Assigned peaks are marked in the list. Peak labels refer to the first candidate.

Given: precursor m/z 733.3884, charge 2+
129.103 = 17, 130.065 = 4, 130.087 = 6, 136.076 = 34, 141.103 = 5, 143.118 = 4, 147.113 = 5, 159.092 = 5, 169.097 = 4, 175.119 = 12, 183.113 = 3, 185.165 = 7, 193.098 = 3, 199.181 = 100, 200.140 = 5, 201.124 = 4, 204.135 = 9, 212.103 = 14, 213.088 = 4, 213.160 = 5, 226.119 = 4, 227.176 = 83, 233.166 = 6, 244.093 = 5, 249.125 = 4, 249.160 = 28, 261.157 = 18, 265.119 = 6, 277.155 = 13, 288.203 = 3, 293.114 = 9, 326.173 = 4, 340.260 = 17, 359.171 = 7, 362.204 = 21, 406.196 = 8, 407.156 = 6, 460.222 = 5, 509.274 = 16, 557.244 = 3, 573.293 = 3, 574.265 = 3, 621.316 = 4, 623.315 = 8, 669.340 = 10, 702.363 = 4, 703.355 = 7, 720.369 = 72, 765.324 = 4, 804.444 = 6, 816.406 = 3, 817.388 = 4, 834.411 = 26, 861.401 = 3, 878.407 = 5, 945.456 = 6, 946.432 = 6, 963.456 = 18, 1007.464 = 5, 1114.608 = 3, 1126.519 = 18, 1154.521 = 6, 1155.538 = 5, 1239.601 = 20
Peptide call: not identified
Measured neutral mass: 1464.762 Da

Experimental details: Biological source: Homo sapiens. Sample details: material: lens fiber cells; extract: urea-insoluble fraction. Proteolysis: trypsin. Spectra were acquired by HCD fragmentation; the instrument was Q Exactive.